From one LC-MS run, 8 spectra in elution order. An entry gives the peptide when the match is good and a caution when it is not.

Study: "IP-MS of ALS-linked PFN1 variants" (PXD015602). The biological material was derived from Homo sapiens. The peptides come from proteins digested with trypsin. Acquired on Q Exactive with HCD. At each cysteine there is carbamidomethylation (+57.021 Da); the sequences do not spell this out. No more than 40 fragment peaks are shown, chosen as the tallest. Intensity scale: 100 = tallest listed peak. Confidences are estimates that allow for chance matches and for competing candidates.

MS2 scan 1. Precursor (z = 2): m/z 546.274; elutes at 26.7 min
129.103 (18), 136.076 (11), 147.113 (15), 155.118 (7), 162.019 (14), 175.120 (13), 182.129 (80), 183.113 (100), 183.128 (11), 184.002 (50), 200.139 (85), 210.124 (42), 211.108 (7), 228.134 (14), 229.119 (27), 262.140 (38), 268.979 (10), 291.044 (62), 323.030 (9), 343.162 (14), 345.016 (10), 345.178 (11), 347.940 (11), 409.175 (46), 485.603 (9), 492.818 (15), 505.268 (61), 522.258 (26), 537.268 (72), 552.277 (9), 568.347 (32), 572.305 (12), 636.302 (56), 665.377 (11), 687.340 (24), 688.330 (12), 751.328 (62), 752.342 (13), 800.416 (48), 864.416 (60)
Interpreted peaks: y1 at 147.11 | y2 at 262.14 | y3 at 409.18 | y4 at 522.26 | y5 at 636.30 | y6 at 751.33 | y7 at 864.42 | b2 at 228.13 | y1-H2O at 129.10 | y3-CH4SO at 345.18 | y5-CH4SO at 572.31 | y7-CH4SO at 800.42 | b2-H2O at 210.12 | b2-NH3 at 211.11 | b5-H2O at 552.28 | a2 at 200.14 | precursor-H2O^2+ at 537.27 | internal LD at 229.12 | internal LDN at 343.16
Sequence: QVLDNLM(ox)DK - firm, 99%
Bond coverage: 7 of 8

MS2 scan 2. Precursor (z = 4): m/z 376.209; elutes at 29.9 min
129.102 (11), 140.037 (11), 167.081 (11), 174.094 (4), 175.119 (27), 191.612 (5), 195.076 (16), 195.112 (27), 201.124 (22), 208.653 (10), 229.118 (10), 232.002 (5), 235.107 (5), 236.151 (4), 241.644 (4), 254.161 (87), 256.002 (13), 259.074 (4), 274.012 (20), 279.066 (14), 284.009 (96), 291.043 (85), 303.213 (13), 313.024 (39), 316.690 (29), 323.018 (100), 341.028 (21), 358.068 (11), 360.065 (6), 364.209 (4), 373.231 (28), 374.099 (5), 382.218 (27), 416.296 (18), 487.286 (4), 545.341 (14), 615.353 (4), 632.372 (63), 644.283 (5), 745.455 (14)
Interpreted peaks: y1 at 175.12 | y2 at 303.21 | y3 at 416.30 | y3^2+ at 208.65 | y4 at 545.34 | y5 at 632.37 | y5^2+ at 316.69 | y6 at 745.46 | y6^2+ at 373.23 | y8^2+ at 487.29 | b2 at 254.16 | b3 at 382.22 | b3^2+ at 191.61 | b5 at 644.28 | b2-H2O at 236.15 | b3-H2O at 364.21
Sequence: RPQM(ox)DLISELKR - firm, 99%
Bond coverage: 10 of 11

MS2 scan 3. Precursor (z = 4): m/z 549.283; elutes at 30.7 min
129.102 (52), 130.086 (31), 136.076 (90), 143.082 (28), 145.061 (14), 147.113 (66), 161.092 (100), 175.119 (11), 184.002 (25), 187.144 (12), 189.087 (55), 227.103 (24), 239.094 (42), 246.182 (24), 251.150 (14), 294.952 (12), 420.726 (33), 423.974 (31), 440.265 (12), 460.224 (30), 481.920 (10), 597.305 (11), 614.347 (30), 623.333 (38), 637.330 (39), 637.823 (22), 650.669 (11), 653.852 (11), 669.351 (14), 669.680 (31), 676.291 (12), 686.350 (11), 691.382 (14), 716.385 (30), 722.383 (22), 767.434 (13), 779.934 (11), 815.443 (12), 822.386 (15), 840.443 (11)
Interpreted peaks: y1 at 147.11 | y2 at 246.18 | y7 at 767.43 | y11^2+ at 597.31 | y12^2+ at 653.85 | y13^2+ at 722.38 | y13^3+ at 481.92 | y19^3+ at 669.35 | b2 at 189.09 | y1-H2O at 129.10 | y1-NH3 at 130.09 | a2 at 161.09 | internal AA at 143.08 | internal SG at 145.06 | internal LH at 251.15 | imm(Y) at 136.08 | y19^3+ 13C at 669.68
Sequence: TSGGYTALHLAAM(ox)HGHVEVVK - good, 90%
Bond coverage: 7 of 20

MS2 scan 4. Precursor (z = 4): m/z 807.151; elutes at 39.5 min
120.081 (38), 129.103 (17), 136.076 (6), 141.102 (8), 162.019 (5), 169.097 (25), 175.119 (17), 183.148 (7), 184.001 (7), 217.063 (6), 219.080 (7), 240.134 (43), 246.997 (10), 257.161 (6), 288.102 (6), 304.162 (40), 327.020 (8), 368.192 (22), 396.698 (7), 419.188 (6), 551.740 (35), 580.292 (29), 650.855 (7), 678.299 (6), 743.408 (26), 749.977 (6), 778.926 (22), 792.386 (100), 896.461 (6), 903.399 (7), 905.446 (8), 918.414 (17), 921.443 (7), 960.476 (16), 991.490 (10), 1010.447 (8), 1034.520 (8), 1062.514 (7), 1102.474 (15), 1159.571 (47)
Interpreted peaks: y1 at 175.12 | y2 at 304.16 | y3 at 419.19 | y6 at 792.39 | y6^2+ at 396.70 | y8 at 991.49 | y9 at 1062.51 | y10 at 1159.57 | y10^2+ at 580.29 | b13^2+ at 743.41 | b14^2+ at 778.93 | b17^2+ at 960.48 | y5-NH3 at 678.30 | b2-H2O at 240.13 | b3-H2O^2+ at 169.10 | internal AM(ox) at 219.08 | internal PAAQ at 368.19 | imm(F) at 120.08 | imm(Y) at 136.08
Sequence: EKPLIQHPIDSQVAM(ox)SEFPAAQPLYDER - good, 90%
Bond coverage: 10 of 27

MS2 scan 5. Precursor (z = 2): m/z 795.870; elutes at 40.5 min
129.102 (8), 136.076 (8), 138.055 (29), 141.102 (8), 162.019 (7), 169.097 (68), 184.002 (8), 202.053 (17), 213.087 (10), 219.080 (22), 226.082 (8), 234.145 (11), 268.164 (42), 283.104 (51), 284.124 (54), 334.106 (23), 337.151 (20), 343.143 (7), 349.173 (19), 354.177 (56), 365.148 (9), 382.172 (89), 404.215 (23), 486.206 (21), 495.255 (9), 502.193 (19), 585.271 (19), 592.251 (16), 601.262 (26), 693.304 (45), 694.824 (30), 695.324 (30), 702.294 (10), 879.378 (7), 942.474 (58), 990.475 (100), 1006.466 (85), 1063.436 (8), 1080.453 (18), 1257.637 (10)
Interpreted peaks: y4 at 404.22 | y9 at 990.48 | y12 at 1257.64 | b2 at 219.08 | b3 at 334.11 | b5 at 502.19 | b6 at 601.26 | y1-H2O at 129.10 | internal PAV at 268.16 | internal DPA at 284.12 | internal PNM at 343.14 | internal PNMMID at 702.29
Sequence: AM(ox)DPAVPNMMIDAAK - good, 90%
Bond coverage: 5 of 14

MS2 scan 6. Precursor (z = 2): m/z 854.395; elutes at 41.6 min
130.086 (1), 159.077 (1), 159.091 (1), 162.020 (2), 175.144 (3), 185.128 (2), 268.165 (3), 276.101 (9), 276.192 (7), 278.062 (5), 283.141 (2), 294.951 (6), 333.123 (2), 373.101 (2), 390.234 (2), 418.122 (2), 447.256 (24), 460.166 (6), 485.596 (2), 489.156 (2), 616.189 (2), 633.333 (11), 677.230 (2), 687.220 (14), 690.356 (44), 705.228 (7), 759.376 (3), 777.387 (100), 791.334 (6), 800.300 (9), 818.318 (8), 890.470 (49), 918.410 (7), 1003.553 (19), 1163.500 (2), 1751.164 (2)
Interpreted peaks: y6 at 818.32 | b2 at 185.13 | b8 at 777.39 | b9 at 890.47 | y6-H2O at 800.30 | b8-H2O at 759.38
Sequence: LAHGGQVNLDM(ox)EDHR - tentative, 40%

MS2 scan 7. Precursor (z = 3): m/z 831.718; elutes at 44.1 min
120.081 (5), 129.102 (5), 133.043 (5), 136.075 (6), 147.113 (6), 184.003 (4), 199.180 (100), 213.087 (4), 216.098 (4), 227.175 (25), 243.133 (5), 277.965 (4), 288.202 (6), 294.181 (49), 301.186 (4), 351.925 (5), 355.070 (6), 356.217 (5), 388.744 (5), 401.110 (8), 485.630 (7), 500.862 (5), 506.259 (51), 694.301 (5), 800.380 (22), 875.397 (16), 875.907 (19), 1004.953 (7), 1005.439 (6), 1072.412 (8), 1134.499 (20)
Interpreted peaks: y1 at 147.11 | y2 at 294.18 | y4 at 506.26 | y9 at 1072.41 | y15^2+ at 875.40 | y17^2+ at 1004.95 | b2 at 227.18 | b3 at 356.22 | y1-H2O at 129.10 | a2 at 199.18 | internal DP at 213.09 | internal SQ at 216.10 | internal IE at 243.13 | imm(F) at 120.08 | imm(C(cam)) at 133.04
Sequence: IIEECVSQIVLHCSGM(ox)DPDFK - good, 90%
Bond coverage: 8 of 20

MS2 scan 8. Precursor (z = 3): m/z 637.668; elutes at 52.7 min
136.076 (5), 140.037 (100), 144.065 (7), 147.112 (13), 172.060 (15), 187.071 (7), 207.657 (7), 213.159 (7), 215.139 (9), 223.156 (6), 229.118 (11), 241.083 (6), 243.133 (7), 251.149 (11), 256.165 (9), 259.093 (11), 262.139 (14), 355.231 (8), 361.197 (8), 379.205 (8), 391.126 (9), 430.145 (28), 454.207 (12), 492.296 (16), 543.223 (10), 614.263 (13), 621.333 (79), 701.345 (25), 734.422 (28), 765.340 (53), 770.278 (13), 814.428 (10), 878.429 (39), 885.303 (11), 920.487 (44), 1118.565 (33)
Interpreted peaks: y1 at 147.11 | y2 at 262.14 | y6 at 765.34 | y7 at 878.43 | b2 at 251.15 | b3 at 379.21 | b4 at 492.30 | b5 at 621.33 | b6 at 734.42 | b8 at 920.49 | y7-CH4SO at 814.43 | y12-H2O^2+ at 701.35 | b3-H2O at 361.20 | a2 at 223.16 | internal EG at 187.07 | internal IE-CO at 215.14 | internal ID at 229.12 | internal IE at 243.13 | internal LQI at 355.23 | internal DQM(ox) at 391.13
Sequence: HLQIEIEGLIDQM(ox)IDK - firm, 99%
Bond coverage: 10 of 15